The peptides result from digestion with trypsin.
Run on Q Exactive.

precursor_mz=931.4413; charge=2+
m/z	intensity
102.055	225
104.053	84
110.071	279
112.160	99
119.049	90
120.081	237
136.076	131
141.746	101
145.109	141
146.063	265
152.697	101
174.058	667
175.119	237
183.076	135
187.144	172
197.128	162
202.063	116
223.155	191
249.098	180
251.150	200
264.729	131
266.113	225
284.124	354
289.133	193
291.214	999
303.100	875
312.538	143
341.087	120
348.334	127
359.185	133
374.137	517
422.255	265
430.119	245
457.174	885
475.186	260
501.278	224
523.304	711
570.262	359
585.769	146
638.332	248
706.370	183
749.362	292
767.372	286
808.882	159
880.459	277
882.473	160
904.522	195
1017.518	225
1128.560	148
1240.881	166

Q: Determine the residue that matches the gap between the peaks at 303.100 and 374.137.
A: Here the gap is 71.037, a match for alanine (A) with its residue mass of 71.037.

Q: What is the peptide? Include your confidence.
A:
#1 [+42.0106]-MEATLEQHLEDTMK[+144.1021] | 99%

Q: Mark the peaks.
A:
ion	m/z
y1	291.214
b4-H2O	457.174
b2	303.100
y3	523.304
b1	174.058
b3	374.137
b5-H2O	570.262
y5-H2O	749.362
y5	767.372
imm H	110.071
y6	880.459
y2	422.255
a1	146.063
b4	475.186
y4	638.332
imm E	102.055
y7	1017.518
int(HL)	251.150
int(HL-CO)	223.155
y8-NH3	1128.560
whole tag	145.109
imm M	104.053